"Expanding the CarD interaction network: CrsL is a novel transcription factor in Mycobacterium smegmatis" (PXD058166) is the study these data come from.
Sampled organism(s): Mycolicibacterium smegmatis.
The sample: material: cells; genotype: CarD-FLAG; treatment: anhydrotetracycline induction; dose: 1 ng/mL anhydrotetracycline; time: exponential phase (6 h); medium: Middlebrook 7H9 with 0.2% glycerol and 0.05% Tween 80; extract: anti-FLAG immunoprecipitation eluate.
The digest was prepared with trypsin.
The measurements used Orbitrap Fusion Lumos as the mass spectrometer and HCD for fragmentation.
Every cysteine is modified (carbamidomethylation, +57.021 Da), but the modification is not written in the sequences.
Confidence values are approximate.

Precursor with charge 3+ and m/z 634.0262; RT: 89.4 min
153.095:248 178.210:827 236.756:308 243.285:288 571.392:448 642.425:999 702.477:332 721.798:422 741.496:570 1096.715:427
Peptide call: GVNAADAFTIAQVAIGLLR
Assignment confidence: about even, 60%
Measured neutral mass: 1899.057 Da
Annotated peaks: y_5 (571.392) | y_6 (642.425) | y_7 (741.496)